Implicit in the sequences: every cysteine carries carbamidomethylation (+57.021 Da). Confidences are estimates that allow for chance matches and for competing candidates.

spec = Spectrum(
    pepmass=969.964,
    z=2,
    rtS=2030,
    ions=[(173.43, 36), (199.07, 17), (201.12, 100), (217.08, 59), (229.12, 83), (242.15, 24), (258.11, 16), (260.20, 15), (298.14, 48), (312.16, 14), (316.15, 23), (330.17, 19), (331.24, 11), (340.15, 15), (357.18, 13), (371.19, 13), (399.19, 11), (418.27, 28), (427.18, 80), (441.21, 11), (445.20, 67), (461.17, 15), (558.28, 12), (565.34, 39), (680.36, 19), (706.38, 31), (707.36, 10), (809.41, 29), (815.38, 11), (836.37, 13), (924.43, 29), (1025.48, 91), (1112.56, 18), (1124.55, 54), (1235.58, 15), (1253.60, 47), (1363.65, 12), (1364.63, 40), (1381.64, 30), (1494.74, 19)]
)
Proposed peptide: DISEIQEVTDEDFSAIK [almost certain]
Modifications: none
Chemical formula: C83H131N19O34
Share of listed intensity explained: 87%
Bond coverage: 14 of 16
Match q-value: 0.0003
Residues whose order the peaks leave open: D1-I2, I16-K17
Annotation: 201.12 a2+ | 1025.48 y9+ | 229.12 b2+ | 427.18 b4-H2O+ | 445.20 b4+ | 217.08 int. SE | 1124.55 y10+ | 298.14 b3-H2O+ | 1253.60 y11+ | 1364.63 y12-NH3+ | 565.34 y5+ | 1381.64 y12+ | 924.43 y8+ | 809.41 y7+ | 418.27 y4+ | 242.15 int. IQ | 316.15 b3+ | 1494.74 y13+ | 330.17 int. ISE | 680.36 y6+ | 199.07 int. SE-H2O | 258.11 int. QE | 1235.58 y11-H2O+ | 260.20 y2+ | 312.16 int. ISE-H2O | 357.18 int. QEV | 371.19 int. EIQ | 558.28 b5+ | 1363.65 y12-H2O+ | 815.38 b7+ | 331.24 y3+

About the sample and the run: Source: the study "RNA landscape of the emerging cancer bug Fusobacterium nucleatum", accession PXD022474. Sample: Fusobacterium nucleatum subsp. nucleatum ATCC 23726. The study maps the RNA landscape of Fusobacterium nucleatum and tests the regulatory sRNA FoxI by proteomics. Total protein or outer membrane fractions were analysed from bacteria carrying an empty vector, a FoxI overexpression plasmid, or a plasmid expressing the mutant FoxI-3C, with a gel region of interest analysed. Experimental condition: strain: ATCC 23726. The proteins had been digested by trypsin. Run on Orbitrap Fusion, fragmented with HCD.